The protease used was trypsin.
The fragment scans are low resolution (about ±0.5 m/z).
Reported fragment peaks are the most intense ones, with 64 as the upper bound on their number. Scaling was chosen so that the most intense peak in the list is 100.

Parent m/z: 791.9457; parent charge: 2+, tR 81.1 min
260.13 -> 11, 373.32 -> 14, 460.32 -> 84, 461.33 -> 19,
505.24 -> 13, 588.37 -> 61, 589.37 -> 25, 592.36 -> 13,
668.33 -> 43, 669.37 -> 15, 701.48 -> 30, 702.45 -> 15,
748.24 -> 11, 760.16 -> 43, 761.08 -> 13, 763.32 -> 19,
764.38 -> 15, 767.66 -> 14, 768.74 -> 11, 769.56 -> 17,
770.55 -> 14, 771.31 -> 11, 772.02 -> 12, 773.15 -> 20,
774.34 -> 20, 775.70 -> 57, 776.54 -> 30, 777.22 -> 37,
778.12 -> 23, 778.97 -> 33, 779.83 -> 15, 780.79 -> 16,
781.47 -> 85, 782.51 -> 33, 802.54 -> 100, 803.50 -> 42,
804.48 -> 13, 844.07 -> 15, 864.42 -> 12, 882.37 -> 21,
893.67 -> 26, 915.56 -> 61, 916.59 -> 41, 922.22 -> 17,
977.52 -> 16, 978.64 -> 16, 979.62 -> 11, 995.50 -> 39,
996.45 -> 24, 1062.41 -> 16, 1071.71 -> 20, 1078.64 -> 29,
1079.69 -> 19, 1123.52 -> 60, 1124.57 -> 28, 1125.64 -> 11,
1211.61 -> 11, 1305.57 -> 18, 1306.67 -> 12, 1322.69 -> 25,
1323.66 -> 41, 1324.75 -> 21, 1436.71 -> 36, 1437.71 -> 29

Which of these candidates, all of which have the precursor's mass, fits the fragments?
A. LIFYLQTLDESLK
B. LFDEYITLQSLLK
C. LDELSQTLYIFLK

Option B. Counting the matched b and y ions gives 4 for A, 17 for B and 3 for C.

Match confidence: near certain, 99%
Fragment assignments:
* 260.13 = y_2 +LK
* 373.32 = y_3 +L
* 460.32 = y_4 +S
* 588.37 = y_5 +Q
* 701.48 = y_6 +L
* 802.54 = y_7 +T
* 915.56 = y_8 +I
* 1078.64 = y_9 +Y
* 1322.69 = y_11 +DE
* 505.24 = b_4
* 668.33 = b_5 +Y
* 781.47 = b_6 +I
* 882.37 = b_7 +T
* 995.50 = b_8 +L
* 1123.52 = b_9 +Q
* 1323.66 = b_11 +SL
* 1436.71 = b_12 +L
* 763.32 = b_6-H2O
* 864.42 = b_7-H2O
* 977.52 = b_8-H2O
* 461.33 = y_4 isotope
* 589.37 = y_5 isotope
* 669.37 = b_5 isotope
* 702.45 = y_6 isotope
* 782.51 = b_6 isotope
* 803.50 = y_7 isotope
* 916.59 = y_8 isotope
* 996.45 = b_8 isotope
* 1079.69 = y_9 isotope
* 1124.57 = b_9 isotope
* 1324.75 = b_11 isotope
* 1437.71 = b_12 isotope